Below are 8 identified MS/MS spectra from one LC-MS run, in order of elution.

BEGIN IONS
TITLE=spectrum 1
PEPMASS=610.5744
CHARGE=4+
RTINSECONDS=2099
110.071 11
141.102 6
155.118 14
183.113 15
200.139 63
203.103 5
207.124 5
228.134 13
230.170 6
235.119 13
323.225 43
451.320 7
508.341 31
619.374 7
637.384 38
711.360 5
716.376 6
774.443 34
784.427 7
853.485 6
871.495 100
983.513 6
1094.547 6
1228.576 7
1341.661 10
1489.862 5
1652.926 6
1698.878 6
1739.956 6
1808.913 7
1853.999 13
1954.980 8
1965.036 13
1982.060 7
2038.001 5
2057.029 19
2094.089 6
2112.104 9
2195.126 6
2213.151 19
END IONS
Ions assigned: 451.320 -> y1 | 508.341 -> y2 | 637.384 -> y3 | 774.443 -> y4 | 871.495 -> y5 | 1341.661 -> b9 | 619.374 -> y3-H2O | 853.485 -> y5-H2O | 200.139 -> int NI-CO | 207.124 -> int PH-CO | 228.134 -> int NI | 235.119 -> int PH | 110.071 -> immonium H
Interpretation: (+304.21)-NLTEQNSYSNIPHEGK(+304.21)
Reliability: fairly high
Alternative assignments: nothing close
Formula: C93[13C]14H169N25[15N]4O35
Bonds covered: 6 of 15
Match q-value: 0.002
Measured neutral mass: 2438.268 Da

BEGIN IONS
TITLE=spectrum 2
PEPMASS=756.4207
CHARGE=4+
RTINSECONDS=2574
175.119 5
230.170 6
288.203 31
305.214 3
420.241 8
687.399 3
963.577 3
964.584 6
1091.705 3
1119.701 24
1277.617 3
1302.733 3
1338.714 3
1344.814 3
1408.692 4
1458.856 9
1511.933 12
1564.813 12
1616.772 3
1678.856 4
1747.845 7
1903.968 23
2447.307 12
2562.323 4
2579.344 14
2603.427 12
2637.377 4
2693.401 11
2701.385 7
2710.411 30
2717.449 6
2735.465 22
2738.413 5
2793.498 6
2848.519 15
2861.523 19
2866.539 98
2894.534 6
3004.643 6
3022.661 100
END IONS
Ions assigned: 175.119 -> y1 | 288.203 -> y2 | 1338.714 -> y9 | 1564.813 -> y11 | 1678.856 -> y12 | 1903.968 -> y14 | 2603.427 -> y18 | 420.241 -> b1 | 687.399 -> b4 | 1119.701 -> b5 | 1344.814 -> b7 | 1458.856 -> b8 | 2735.465 -> b17 | 2717.449 -> b17-H2O | 1091.705 -> a5 | 3022.661 -> precursor | 305.214 -> tag ion
Interpretation: (+304.21)-DGPLK(+304.21)PQNPEEEK(+304.21)TGSDLR
Reliability: fairly high
Alternative assignments: nothing close
Formula: C112[13C]21H219N29[15N]6O43
Bonds covered: 8 of 18
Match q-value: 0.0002
Protein: Zinc transporter SLC39A7 (Slc39a7, Q6MGB4)
Measured neutral mass: 3021.654 Da

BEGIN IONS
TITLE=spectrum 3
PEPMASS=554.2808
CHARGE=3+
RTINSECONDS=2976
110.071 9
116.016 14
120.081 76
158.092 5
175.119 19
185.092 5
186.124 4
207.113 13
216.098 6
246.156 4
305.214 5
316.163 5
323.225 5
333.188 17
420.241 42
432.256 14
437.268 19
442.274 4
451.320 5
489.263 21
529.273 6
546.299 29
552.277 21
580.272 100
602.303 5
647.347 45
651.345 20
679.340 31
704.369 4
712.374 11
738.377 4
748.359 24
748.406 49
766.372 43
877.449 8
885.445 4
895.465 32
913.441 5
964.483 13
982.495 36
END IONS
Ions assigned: 175.119 -> y1 | 246.156 -> y2 | 333.188 -> y3 | 432.256 -> y4 | 546.299 -> y5 | 647.347 -> y6 | 895.465 -> y8 | 982.495 -> y9 | 420.241 -> b1 | 580.272 -> b2 | 679.340 -> b3 | 766.372 -> b4 | 913.441 -> b5 | 158.092 -> y1-NH3 | 316.163 -> y3-NH3 | 529.273 -> y5-NH3 | 877.449 -> y8-H2O | 964.483 -> y9-H2O | 748.359 -> b4-H2O | 552.277 -> a2 | 651.345 -> a3 | 738.377 -> a4 | 885.445 -> a5 | 216.098 -> int TN | 120.081 -> immonium F | 305.214 -> tag ion
Interpretation: (+304.21)-DC(+57.02)VSFTTNVSAR
Reliability: high
Alternative assignments: nothing close
Formula: C63[13C]7H114N18[15N]2O24S
Bonds covered: 11 of 11
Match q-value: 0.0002
Measured neutral mass: 1659.821 Da

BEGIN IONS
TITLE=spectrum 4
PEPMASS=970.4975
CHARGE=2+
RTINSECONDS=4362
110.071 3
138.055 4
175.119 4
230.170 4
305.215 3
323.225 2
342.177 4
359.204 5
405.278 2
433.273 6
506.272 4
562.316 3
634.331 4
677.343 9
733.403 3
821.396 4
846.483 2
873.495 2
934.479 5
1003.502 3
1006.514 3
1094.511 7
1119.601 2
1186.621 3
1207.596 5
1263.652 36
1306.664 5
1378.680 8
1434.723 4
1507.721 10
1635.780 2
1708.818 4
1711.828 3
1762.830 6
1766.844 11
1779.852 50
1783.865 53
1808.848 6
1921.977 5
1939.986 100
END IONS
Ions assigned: 175.119 -> y1 | 359.204 -> y3 | 506.272 -> y4 | 634.331 -> y5 | 733.403 -> y6 | 846.483 -> y7 | 1006.514 -> y8 | 1119.601 -> y9 | 1263.652 -> y11 | 1378.680 -> y12 | 1507.721 -> y13 | 433.273 -> b1 | 562.316 -> b2 | 677.343 -> b3 | 821.396 -> b5 | 934.479 -> b6 | 1094.511 -> b7 | 1207.596 -> b8 | 1306.664 -> b9 | 1434.723 -> b10 | 342.177 -> y3-NH3 | 405.278 -> a1 | 1939.986 -> precursor | 305.215 -> tag ion
Interpretation: (+304.21)-QEDGSLC(+57.02)LVQFPSR
Reliability: high
Alternative assignments: nothing close
Formula: C77[13C]7H135N21[15N]2O27S
Bonds covered: 11 of 13
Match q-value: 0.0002
Measured neutral mass: 1938.980 Da

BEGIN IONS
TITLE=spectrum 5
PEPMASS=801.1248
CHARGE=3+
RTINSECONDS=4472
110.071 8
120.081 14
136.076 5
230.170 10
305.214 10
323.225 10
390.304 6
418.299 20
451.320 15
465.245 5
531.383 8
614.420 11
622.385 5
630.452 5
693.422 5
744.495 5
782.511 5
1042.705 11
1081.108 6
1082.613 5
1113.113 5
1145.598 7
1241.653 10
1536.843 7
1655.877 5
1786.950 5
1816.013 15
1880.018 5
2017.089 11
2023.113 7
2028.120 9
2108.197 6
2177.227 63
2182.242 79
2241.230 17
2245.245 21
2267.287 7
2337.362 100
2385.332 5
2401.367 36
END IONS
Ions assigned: 451.320 -> y1 | 1241.653 -> y8 | 418.299 -> b1 | 531.383 -> b2 | 630.452 -> b3 | 744.495 -> b4 | 1880.018 -> b13 | 1816.013 -> b13-CH4SO | 390.304 -> a1 | 2401.367 -> precursor | 136.076 -> immonium Y | 305.214 -> tag ion
Interpretation: (+304.21)-LIVNLM(+15.99)RPLAYC(+57.02)DAK(+304.21)
Reliability: fairly high
Alternative assignments: nothing close
Formula: C95[13C]14H183N23[15N]4O28S2
Bonds covered: 7 of 14
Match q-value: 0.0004
Measured neutral mass: 2400.353 Da

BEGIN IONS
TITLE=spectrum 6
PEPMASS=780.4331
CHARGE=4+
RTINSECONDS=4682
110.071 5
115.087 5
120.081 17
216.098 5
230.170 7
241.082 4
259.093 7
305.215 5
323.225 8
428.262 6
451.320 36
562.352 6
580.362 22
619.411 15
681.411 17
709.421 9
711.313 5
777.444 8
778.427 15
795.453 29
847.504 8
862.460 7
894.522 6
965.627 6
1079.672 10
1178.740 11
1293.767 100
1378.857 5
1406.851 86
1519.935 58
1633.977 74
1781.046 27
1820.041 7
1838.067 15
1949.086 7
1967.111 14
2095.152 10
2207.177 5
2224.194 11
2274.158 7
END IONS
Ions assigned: 451.320 -> y1 | 580.362 -> y2 | 681.411 -> y3 | 795.453 -> y4 | 894.522 -> y5 | 965.627 -> b3 | 1079.672 -> b4 | 1178.740 -> b5 | 1293.767 -> b6 | 1406.851 -> b7 | 1519.935 -> b8 | 1633.977 -> b9 | 1781.046 -> b10 | 1838.067 -> b11 | 1967.111 -> b12 | 562.352 -> y2-H2O | 777.444 -> y4-H2O | 778.427 -> y4-NH3 | 1949.086 -> b12-H2O | 2207.177 -> b14-H2O | 1378.857 -> a7 | 216.098 -> int NT | 241.082 -> int EE-H2O | 259.093 -> int EE | 120.081 -> immonium F | 305.215 -> tag ion
Interpretation: (+304.21)-EK(+304.21)VNVDIINFGEEEVNTEK(+304.21)
Reliability: high
Alternative assignments: nothing close
Formula: C119[13C]21H227N27[15N]6O45
Bonds covered: 15 of 18
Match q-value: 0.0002
Protein: 26S proteasome non-ATPase regulatory subunit 4 (Psmd4, A6K2U1)
Measured neutral mass: 3117.703 Da

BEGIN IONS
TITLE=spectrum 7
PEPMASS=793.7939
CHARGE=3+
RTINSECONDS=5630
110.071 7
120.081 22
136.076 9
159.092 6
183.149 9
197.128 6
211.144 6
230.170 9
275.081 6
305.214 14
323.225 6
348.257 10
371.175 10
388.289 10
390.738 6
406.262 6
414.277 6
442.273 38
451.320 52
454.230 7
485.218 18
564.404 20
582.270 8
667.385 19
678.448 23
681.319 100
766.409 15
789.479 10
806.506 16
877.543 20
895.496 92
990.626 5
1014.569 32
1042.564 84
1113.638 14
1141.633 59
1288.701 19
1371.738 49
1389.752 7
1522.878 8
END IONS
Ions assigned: 451.320 -> y1 | 564.404 -> y2 | 678.448 -> y3 | 806.506 -> y4 | 877.543 -> y5 | 990.626 -> y6 | 442.273 -> b1 | 667.385 -> b3 | 390.738 -> b4++ | 895.496 -> b5 | 1042.564 -> b6 | 1141.633 -> b7 | 1288.701 -> b8 | 1389.752 -> b9 | 789.479 -> y4-NH3 | 1371.738 -> b9-H2O | 414.277 -> a1 | 1014.569 -> a6 | 1113.638 -> a7 | 454.230 -> int PQLD | 110.071 -> immonium H | 120.081 -> immonium F | 305.214 -> tag ion
Interpretation: (+304.21)-HPQLDFVFTLAQNLK(+304.21)
Reliability: high
Alternative assignments: nothing close
Formula: C99[13C]14H177N23[15N]4O28
Bonds covered: 13 of 14
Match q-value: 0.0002
Protein: Utrophin (Utrn, G3V7L1)
Measured neutral mass: 2378.360 Da

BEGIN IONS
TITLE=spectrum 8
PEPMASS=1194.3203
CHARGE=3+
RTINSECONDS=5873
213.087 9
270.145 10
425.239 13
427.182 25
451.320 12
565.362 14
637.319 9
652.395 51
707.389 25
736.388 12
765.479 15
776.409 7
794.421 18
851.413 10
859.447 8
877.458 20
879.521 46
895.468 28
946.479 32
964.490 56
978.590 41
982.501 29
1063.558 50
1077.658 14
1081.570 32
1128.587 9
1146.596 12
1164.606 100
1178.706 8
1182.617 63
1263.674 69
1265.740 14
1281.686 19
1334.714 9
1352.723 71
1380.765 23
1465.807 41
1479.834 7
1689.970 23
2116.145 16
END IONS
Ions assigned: 451.320 -> y1 | 565.362 -> y2 | 652.395 -> y3 | 765.479 -> y4 | 879.521 -> y5 | 978.590 -> y6 | 1077.658 -> y7 | 1178.706 -> y8 | 1265.740 -> y9 | 1380.765 -> y10 | 1479.834 -> y11 | 1689.970 -> y13 | 2116.145 -> y17 | 707.389 -> b4 | 794.421 -> b5 | 895.468 -> b6 | 982.501 -> b7 | 1081.570 -> b8 | 1182.617 -> b9 | 1281.686 -> b10 | 1352.723 -> b11 | 1465.807 -> b12 | 776.409 -> b5-H2O | 877.458 -> b6-H2O | 964.490 -> b7-H2O | 1063.558 -> b8-H2O | 1164.606 -> b9-H2O | 1263.674 -> b10-H2O | 1334.714 -> b11-H2O | 213.087 -> int PD | 425.239 -> int IPDV | 427.182 -> int PDVD | 637.319 -> int PDVDPL
Interpretation: (+304.21)-ATTESTSVTVAIPDVDPLVDSTVVNISNK(+304.21)
Reliability: high
Alternative assignments: nothing close
Formula: C143[13C]14H264N34[15N]4O55
Bonds covered: 21 of 28
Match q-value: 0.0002
Protein: Voltage-dependent R-type calcium channel subunit alpha-1E (Cacna1e, Q07652)
Measured neutral mass: 3579.939 Da

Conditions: Biological source: Rattus norvegicus. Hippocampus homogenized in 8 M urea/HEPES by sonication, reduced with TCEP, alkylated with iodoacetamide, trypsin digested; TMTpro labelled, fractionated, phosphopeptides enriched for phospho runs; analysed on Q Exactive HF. The sample: material: hippocampus; time: young adult (8 weeks old at start); tmt mix: ethanol gavage and water gavage rats; fraction: 22. The protein sample was treated with trypsin for digestion. Analysis was carried out on Q Exactive HF.